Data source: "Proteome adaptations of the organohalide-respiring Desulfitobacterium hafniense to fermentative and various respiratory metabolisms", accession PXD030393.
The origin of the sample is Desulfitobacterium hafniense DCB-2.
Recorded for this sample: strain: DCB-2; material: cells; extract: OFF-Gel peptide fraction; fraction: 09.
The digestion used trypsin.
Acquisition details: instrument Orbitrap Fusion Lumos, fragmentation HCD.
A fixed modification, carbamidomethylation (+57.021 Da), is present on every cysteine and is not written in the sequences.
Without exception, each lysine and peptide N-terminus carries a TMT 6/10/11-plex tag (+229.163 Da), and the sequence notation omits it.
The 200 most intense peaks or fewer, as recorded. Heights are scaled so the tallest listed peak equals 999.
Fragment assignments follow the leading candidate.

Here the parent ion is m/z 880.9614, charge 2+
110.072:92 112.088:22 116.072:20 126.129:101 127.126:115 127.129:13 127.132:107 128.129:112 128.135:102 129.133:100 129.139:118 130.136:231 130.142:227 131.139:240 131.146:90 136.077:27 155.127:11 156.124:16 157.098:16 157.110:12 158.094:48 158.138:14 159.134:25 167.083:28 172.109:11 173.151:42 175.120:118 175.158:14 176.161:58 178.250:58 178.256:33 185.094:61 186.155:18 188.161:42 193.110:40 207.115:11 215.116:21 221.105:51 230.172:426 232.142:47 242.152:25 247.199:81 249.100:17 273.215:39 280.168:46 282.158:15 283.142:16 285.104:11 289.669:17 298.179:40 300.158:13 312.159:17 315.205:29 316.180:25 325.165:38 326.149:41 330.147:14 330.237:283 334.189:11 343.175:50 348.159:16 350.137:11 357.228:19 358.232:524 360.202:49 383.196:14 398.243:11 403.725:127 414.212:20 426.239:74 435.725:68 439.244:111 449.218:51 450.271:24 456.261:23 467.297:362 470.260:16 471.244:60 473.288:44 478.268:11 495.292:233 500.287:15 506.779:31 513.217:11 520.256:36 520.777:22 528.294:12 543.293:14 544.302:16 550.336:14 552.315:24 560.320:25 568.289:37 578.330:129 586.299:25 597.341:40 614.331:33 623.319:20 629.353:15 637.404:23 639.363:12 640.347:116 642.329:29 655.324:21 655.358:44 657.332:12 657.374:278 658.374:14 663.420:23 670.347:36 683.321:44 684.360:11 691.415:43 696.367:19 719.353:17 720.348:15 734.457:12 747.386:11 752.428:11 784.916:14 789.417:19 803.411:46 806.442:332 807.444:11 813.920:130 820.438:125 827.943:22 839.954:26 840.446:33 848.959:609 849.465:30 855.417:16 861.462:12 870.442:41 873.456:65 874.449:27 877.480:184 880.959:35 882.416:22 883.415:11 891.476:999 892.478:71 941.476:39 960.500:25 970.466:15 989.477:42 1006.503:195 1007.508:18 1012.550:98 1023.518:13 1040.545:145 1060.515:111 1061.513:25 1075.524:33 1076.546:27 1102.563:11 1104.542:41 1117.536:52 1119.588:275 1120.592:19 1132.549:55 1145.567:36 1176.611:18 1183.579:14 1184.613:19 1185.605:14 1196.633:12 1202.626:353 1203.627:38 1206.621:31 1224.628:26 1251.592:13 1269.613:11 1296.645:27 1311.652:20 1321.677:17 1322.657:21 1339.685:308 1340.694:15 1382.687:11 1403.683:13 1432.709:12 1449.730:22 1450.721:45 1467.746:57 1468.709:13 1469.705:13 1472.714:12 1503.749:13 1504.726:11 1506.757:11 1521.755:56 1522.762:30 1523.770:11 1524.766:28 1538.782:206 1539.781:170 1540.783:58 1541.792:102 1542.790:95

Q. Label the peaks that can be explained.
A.
| m/z | ion |
|---|---|
| 175.12 | y1+ +R |
| 232.14 | y2+ +G |
| 360.20 | y3+ +Q |
| 473.29 | y4+ +L |
| 560.32 | y5+ +S |
| 657.37 | y6+ +P |
| 820.44 | y7+ +Y |
| 891.48 | y8+ +A |
| 1006.50 | y9+ +D |
| 1119.59 | y10+ +L |
| 1403.68 | y12+ +HM(ox) |
| 358.23 | b1+ +Q |
| 495.29 | b2+ +H |
| 642.33 | b3+ +M(ox) |
| 870.44 | b5+ +LD |
| 941.48 | b6+ +A |
| 471.24 | b6++ |
| 1104.54 | b7+ +Y |
| 157.11 | y1-H2O+ |
| 158.09 | y1-NH3+ |
| 215.12 | y2-NH3+ |
| 343.18 | y3-NH3+ |
| 456.26 | y4-NH3+ |
| 543.29 | y5-NH3+ |
| 639.36 | y6-H2O+ |
| 640.35 | y6-NH3+ |
| 803.41 | y7-NH3+ |
| 989.48 | y9-NH3+ |
| 1102.56 | y10-NH3+ |
| 1202.63 | y11-CH4SO+ |
| 1339.69 | y12-CH4SO+ |
| 478.27 | b2-NH3+ |
| 578.33 | b3-CH4SO+ |
| 691.42 | b4-CH4SO+ |
| 806.44 | b5-CH4SO+ |
| 877.48 | b6-CH4SO+ |
| 1040.55 | b7-CH4SO+ |
| 1183.58 | b8-H2O+ |
| 1224.63 | b9-CH4SO+ |
| 330.24 | a1+ |
| 467.30 | a2+ |
| 614.33 | a3+ |
| 1076.55 | a7+ |
| 848.96 | precursor-CH4SO++ |
| 880.96 | precursor++ |
| 157.10 | int(PS-CO) |
| 167.08 | int(PS-H2O) |
| 185.09 | int(PS) |
| 242.15 | int(LQ) |
| 280.17 | int(PSL-H2O) |
| 285.10 | int(HM(ox)) |
| 298.18 | int(PSL) |
| 300.16 | int(LDA) |
| 330.15 | int(YPS-H2O) |
| 348.16 | int(YPS) |
| 350.14 | int(DAY) |
| 426.24 | int(PSLQ) |
| 513.22 | int(HM(ox)LD) |
| 110.07 | Imm-H |
| 112.09 | Imm-R-NH3 |
| 136.08 | Imm-Y |
| 230.17 | tag ion |
| 126.13 | reporter |
| 127.13 | reporter |
| 127.13 | reporter |
| 127.13 | reporter |
| 128.13 | reporter |
| 128.14 | reporter |
| 129.13 | reporter |
| 129.14 | reporter |
| 130.14 | reporter |
| 130.14 | reporter |
| 131.14 | reporter |
| 131.15 | reporter |
| 658.37 | y6+ isotope |
| 807.44 | b5-CH4SO+ isotope |
| 849.47 | precursor-CH4SO++ isotope |
| 892.48 | y8+ isotope |
| 1007.51 | y9+ isotope |
| 1120.59 | y10+ isotope |
| 1203.63 | y11-CH4SO+ isotope |
| 1340.69 | y12-CH4SO+ isotope |

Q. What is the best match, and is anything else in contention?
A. QHM(ox)LDAYPSLQGR, 0.99

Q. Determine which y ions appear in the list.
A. y1, y2, y3, y4, y5, y6, y7, y8, y9, y10 and y12.

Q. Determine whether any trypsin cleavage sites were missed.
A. None.

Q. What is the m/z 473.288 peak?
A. The ion y4+ gives the peak at m/z 473.288; it corresponds to the last 4 residues (LQGR), charge 1+.

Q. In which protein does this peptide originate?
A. Pyridoxamine 5'-phosphate oxidase-related FMN-binding (Dhaf_2119, B8FS17), residues 87 to 99.